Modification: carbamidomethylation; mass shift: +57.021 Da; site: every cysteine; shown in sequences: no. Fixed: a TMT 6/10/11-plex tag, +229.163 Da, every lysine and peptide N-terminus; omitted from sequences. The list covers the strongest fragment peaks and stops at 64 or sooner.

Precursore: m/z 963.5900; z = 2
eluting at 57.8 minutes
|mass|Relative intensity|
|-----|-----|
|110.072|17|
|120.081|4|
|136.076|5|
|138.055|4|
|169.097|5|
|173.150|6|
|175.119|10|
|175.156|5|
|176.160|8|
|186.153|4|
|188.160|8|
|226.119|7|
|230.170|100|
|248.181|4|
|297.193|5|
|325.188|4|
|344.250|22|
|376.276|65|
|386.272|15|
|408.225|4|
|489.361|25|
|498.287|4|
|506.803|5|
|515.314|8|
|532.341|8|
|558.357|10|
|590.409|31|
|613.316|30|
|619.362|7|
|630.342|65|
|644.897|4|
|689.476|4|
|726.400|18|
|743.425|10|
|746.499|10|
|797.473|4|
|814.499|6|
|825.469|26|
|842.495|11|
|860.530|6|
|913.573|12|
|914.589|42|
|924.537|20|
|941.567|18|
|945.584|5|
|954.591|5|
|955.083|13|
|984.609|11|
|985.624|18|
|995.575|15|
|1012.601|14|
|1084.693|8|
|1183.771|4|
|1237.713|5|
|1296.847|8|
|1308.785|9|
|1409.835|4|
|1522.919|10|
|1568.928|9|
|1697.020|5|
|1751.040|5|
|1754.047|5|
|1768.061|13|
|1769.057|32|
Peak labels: 376.276 (y1 +K), 489.361 (y2 +L), 590.409 (y3 +T), 689.476 (y4 +V), 746.499 (y5 +G), 914.589 (y7 +PA), 985.624 (y8 +A), 1084.693 (y9 +V), 1183.771 (y10 +V), 1296.847 (y11 +L), 386.272 (b1 +R), 515.314 (b2 +E), 630.342 (b3 +D), 743.425 (b4 +L), 842.495 (b5 +V), 941.567 (b6 +V), 1012.601 (b7 +A), 506.803 (b7++), 1237.713 (b10 +PAG), 619.362 (b10++), 1522.919 (y13-H2O), 498.287 (b2-NH3), 613.316 (b3-NH3), 726.400 (b4-NH3), 825.469 (b5-NH3), 924.537 (b6-NH3), 995.575 (b7-NH3), 814.499 (a5), 913.573 (a6), 984.609 (a7), 954.591 (precursor-H2O++), 955.083 (precursor-NH3++), 169.097 (AP internal), 226.119 (PAG internal), 325.188 (PAGV internal), 230.170 (intact tag)
Interpretation: REDLVVAPAGVTLK [high]
Mods: only the fixed ones | Chemical formula: C81[13C]8H154N20[15N]2O24 | Precursor mass error: -3.2 ppm | Backbone bonds with an ion: 12 of 13 | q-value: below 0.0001 | Taxon: Mus musculus | Residues the ladder does not order: P8-A9

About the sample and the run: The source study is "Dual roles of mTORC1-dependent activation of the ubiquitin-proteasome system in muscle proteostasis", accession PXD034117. Source organism: Mus musculus. The sample: material: skeletal muscle. Protein digestion was performed with trypsin. The instrument used was Q Exactive HF.